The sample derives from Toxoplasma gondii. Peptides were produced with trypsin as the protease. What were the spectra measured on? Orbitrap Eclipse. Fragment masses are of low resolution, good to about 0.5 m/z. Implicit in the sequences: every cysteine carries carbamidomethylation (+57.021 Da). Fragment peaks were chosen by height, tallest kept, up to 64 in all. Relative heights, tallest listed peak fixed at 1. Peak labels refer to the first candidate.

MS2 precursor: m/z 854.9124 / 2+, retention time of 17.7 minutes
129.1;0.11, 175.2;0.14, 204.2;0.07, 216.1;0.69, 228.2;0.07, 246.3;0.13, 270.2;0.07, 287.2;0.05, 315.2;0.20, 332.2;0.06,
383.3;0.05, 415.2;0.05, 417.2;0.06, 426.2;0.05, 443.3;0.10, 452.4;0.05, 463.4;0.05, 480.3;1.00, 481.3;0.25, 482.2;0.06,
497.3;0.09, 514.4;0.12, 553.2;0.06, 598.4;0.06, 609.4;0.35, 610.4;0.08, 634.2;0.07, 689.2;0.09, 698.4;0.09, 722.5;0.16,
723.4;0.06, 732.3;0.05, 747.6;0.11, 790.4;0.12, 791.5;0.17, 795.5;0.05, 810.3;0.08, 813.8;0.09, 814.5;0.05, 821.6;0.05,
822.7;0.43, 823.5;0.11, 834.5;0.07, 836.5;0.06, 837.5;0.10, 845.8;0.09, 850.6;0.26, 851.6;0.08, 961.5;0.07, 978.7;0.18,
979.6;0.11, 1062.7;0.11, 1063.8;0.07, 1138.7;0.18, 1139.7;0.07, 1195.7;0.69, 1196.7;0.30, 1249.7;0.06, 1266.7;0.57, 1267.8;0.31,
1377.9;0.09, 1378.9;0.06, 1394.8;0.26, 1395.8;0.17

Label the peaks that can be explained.
175.2 y1 +R; 246.3 y2 +A; 383.3 y3 +H; 480.3 y4 +P; 609.4 y5 +E; 722.5 y6 +I; 850.6 y7 +Q; 978.7 y8 +Q; 1138.7 y9 +C; 1195.7 y10 +G; 598.4 y10++; 1266.7 y11 +A; 1394.8 y12 +Q; 747.6 y13++ +V; 216.1 b2 +TN; 315.2 b3 +V; 443.3 b4 +Q; 514.4 b5 +A; 228.2 y2-H2O; 463.4 y4-NH3; 961.5 y8-NH3; 1249.7 y11-NH3; 795.5 y14-H2O++; 426.2 b4-NH3; 497.3 b5-NH3; 553.2 b6-H2O; 287.2 a3; 415.2 a4; 845.8 p-H2O++; 481.3 y4 13C; 610.4 y5 13C; 723.4 y6 13C; 851.6 y7 13C; 979.6 y8 13C; 1139.7 y9 13C; 1196.7 y10 13C; 1267.8 y11 13C; 1395.8 y12 13C

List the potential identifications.
TNVQAGCQQIEPHAR
How sure: 0.99

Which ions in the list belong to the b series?
b2, b3, b4 and b5.

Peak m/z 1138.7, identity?
Peak at m/z 1138.7, assigned y9: the last 9 residues (CQQIEPHAR), charge 1+.

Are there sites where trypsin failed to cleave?
No.